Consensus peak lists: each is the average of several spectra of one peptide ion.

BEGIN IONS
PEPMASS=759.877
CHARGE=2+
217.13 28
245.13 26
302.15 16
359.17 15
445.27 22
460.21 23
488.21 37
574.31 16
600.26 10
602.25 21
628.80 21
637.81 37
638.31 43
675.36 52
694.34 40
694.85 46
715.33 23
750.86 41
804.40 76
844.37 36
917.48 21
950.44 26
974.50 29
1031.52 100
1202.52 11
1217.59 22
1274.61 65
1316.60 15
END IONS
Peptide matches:
#1 MLGGEGGLETEQIGK	secure, 99%
PTMs: none | Formula: C63H107N17O24S | Monoisotopic mass: 1517.7396 Da | Order not shown by the fragments: I13-K15
Peak assignments: a_2 at 217.13 | b_2 at 245.13 | b_3 at 302.15 | b_4 at 359.17 | y_4 at 445.27 | a_5 at 460.21 | b_5 at 488.21 | y_5 at 574.31 | b_7 at 602.25 | y_13-H2O++ at 628.80 | y_13++ at 637.81 | y_13++ isotope at 638.31 | y_6 at 675.36 | y_14++ at 694.34 | y_14++ isotope at 694.85 | b_8 at 715.33 | precursor-H2O++ at 750.86 | y_7 at 804.40 | b_9 at 844.37 | y_8 at 917.48 | y_9 at 974.50 | y_10 at 1031.52 | b_12 at 1202.52 | y_12 at 1217.59 | y_13 at 1274.61

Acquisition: Sample organism: Zea mays. Fragmented using CID.